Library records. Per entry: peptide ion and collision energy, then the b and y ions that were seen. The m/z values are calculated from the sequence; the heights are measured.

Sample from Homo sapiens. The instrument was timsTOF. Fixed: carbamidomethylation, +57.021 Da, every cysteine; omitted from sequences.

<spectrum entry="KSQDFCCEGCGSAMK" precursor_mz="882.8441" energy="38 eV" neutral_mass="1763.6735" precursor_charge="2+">
<masses>278.153 344.193 436.222 459.220 606.288 653.275 839.339 926.349 999.369 1159.400 1306.468 1421.495 1636.586</masses>
<heights>80 72 21 34 70 100 53 64 67 49 60 76 60</heights>
<ion>"y2" "b3" "y4" "b4" "b5" "y6" "y8" "b7" "y9" "y10" "y11" "y12" "y14"</ion>
</spectrum>

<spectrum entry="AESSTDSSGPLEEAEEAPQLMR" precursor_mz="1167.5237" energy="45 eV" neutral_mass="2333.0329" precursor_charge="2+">
<masses>591.226 644.355 715.392 765.290 844.435 973.477 1032.448 1044.514 1161.491 1302.599 1569.758 1619.656</masses>
<heights>97 81 70 55 41 50 41 67 85 85 83 100</heights>
<ion>"b6" "y5" "y6" "b8" "y7" "y8" "b11" "y9" "b12" "y11" "y14" "b16"</ion>
</spectrum>

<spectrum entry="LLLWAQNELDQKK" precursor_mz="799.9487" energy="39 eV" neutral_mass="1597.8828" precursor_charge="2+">
<masses>227.175 403.266 526.339 597.376 631.377 874.463 1073.559 1259.638 1372.722</masses>
<heights>100 74 78 44 40 32 25 38 16</heights>
<ion>"b2" "y3" "b4" "b5" "y5" "y7" "y9" "y10" "y11"</ion>
</spectrum>

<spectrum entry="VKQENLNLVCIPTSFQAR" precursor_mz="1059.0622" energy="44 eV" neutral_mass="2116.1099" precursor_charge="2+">
<masses>356.229 485.272 709.363 712.399 806.416 826.442 919.500 939.526 1038.594 1079.530 1178.599 1198.625 1311.709 1405.726</masses>
<heights>55 100 40 90 46 40 36 55 36 34 47 62 49 30</heights>
<ion>"b3" "b4" "y6" "b6" "y7" "b7" "y8" "b8" "b9" "y9" "y10" "b10" "b11" "y12"</ion>
</spectrum>

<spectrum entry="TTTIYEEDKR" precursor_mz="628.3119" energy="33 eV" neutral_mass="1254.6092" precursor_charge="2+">
<masses>303.214 417.234 547.283 676.326 838.383 839.389 952.473 1053.521 1081.505</masses>
<heights>24 27 75 26 15 100 11 36 30</heights>
<ion>"y2" "b4" "y4" "y5" "b7" "y6" "y7" "y8" "b9"</ion>
</spectrum>

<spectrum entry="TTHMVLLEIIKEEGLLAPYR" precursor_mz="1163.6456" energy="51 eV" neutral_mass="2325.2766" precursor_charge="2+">
<masses>340.162 435.235 471.202 506.272 619.356 683.354 789.462 796.439 925.481 1047.547 1175.642 1288.726 1643.937</masses>
<heights>71 100 30 70 47 75 37 50 47 57 58 44 27</heights>
<ion>"b3" "y3" "b4" "y4" "y5" "b6" "y7" "b7" "b8" "y9" "y10" "y11" "y14"</ion>
</spectrum>

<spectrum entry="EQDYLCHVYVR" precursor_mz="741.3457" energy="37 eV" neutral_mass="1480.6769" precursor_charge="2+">
<masses>258.108 274.187 373.135 437.251 536.199 536.319 649.283 673.378 833.409 946.372 946.493 1045.441 1109.556 1208.504 1224.583 1307.573</masses>
<heights>47 44 42 69 44 42 36 90 80 27 100 40 27 28 76 33</heights>
<ion>"b2" "y2" "b3" "y3" "b4" "y4" "b5" "y5" "y6" "b7" "y7" "b8" "y8" "b9" "y9" "b10"</ion>
</spectrum>

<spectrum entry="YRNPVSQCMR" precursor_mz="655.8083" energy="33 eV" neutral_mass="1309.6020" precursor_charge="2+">
<masses>320.172 434.215 466.190 594.249 630.336 681.281 717.368 780.349 845.426 877.402 991.445 1005.457 1136.498</masses>
<heights>100 55 48 57 70 36 19 68 18 74 81 27 20</heights>
<ion>"b2" "b3" "y3" "y4" "b5" "y5" "b6" "y6" "b7" "y7" "y8" "b8" "b9"</ion>
</spectrum>

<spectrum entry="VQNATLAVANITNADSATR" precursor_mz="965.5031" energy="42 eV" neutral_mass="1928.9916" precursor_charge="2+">
<masses>342.177 835.390 868.489 948.474 1232.623 1416.744</masses>
<heights>74 100 47 54 30 56</heights>
<ion>"b3" "y8" "b9" "y9" "y12" "y14"</ion>
</spectrum>